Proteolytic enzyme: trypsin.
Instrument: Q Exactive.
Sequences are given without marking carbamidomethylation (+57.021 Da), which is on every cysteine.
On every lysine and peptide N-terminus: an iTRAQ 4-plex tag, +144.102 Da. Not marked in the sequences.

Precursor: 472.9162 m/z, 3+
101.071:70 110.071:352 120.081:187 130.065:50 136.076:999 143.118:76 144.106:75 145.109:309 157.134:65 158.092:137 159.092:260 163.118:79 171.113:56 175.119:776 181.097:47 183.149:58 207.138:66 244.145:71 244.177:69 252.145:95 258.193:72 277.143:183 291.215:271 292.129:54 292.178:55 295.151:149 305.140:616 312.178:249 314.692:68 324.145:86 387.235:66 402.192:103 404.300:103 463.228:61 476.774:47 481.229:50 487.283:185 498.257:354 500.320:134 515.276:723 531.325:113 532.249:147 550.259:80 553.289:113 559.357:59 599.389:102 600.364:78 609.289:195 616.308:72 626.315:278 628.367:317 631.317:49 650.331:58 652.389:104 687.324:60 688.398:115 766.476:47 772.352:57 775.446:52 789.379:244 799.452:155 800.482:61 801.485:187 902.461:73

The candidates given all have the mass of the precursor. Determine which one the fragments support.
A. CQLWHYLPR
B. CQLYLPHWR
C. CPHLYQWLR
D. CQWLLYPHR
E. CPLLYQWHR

Option E, CPLLYQWHR.

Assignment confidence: confident
Fragment annotation:
| m/z | ion |
|---|---|
| 101.071 | immonium Q |
| 110.071 | immonium H |
| 136.076 | immonium Y |
| 145.109 | whole tag |
| 158.092 | y1-NH3+ |
| 159.092 | immonium W |
| 175.119 | y1+ |
| 277.143 | a1+ |
| 292.129 | int(YQ) |
| 295.151 | y2-NH3+ |
| 305.140 | b1+ |
| 312.178 | y2+ |
| 324.145 | int(WH) |
| 402.192 | b2+ |
| 481.229 | y3-NH3+ |
| 487.283 | a3+ |
| 498.257 | y3+ |
| 515.276 | b3+ |
| 600.364 | a4+ |
| 609.289 | y4-NH3+ |
| 626.315 | y4+ |
| 628.367 | b4+ |
| 772.352 | y5-NH3+ |
| 789.379 | y5+ |
| 902.461 | y6+ |